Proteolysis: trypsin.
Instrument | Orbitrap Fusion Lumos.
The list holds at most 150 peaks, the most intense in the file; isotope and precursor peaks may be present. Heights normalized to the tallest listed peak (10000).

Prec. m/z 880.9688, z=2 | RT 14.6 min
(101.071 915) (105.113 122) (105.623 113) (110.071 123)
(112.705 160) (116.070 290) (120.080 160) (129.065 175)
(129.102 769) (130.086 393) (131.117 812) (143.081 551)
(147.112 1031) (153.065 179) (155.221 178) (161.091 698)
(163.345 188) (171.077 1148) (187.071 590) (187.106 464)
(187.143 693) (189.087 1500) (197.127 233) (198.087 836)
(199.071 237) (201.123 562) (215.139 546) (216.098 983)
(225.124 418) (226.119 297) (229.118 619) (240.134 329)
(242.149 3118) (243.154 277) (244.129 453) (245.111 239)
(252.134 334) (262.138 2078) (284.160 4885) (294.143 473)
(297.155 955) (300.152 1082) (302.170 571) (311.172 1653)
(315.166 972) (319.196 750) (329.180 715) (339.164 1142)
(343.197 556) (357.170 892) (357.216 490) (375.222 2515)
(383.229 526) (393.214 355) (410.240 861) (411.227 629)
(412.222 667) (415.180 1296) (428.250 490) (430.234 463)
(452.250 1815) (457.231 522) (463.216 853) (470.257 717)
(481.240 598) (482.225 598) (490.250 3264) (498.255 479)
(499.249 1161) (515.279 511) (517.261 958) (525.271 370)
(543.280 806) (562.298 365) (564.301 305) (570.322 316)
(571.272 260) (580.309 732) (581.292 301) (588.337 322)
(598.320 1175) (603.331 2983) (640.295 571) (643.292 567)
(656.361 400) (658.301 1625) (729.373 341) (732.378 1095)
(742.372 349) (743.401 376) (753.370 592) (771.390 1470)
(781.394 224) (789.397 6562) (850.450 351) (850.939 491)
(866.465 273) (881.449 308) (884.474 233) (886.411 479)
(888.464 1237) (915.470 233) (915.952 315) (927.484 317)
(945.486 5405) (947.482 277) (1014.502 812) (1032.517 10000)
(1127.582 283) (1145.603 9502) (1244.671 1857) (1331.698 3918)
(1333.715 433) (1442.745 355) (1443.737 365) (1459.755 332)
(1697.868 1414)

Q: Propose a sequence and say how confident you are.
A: STLQSVISGVGELDLDK
Match confidence: confident

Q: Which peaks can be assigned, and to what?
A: {"101.07": "imm Q", "129.10": "y1-H2O", "130.09": "y1-NH3", "147.11": "y1", "161.09": "a2", "171.08": "b2-H2O", "187.07": "internal GE", "187.11": "internal SV", "187.14": "internal TL-CO", "189.09": "b2", "197.13": "internal TL-H2O", "198.09": "internal QS-H2O", "201.12": "internal IS", "215.14": "internal TL", "216.10": "internal QS", "229.12": "internal LD", "242.15": "internal LQ", "243.15": "internal LQ isotope", "244.13": "y2-H2O", "245.11": "y2-NH3", "262.14": "y2", "284.16": "b3-H2O", "297.16": "internal QSV-H2O", "300.15": "internal GEL", "302.17": "b3", "311.17": "internal LQS-H2O", "315.17": "internal QSV", "329.18": "internal LQS", "343.20": "internal TLQ", "357.22": "y3-H2O", "375.22": "y3", "412.22": "b4-H2O", "415.18": "internal GELD", "428.25": "internal LQSV", "457.23": "internal LDLD", "490.25": "y4", "499.25": "b5-H2O", "517.26": "b5", "564.30": "y11-H2O++", "598.32": "b6-H2O", "603.33": "y5", "732.38": "y6", "771.39": "y7-H2O", "789.40": "y7", "888.46": "y8", "927.48": "y9-H2O", "945.49": "y9", "1014.50": "y10-H2O", "1032.52": "y10", "1127.58": "y11-H2O", "1145.60": "y11", "1244.67": "y12", "1331.70": "y13", "1442.75": "y14-NH3", "1443.74": "y14-NH3 isotope", "1459.76": "y14"}

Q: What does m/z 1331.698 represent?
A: m/z 1331.698 is assigned as y13, that is, the last 13 residues (SVISGVGELDLDK), charge 1+.

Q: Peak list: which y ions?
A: y1, y2, y3, y4, y5, y6, y7, y8, y9, y10, y11, y12, y13 and y14.

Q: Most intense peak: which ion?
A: The identity of the m/z 1032.517 peak is y10: the last 10 residues (SGVGELDLDK), charge 1+.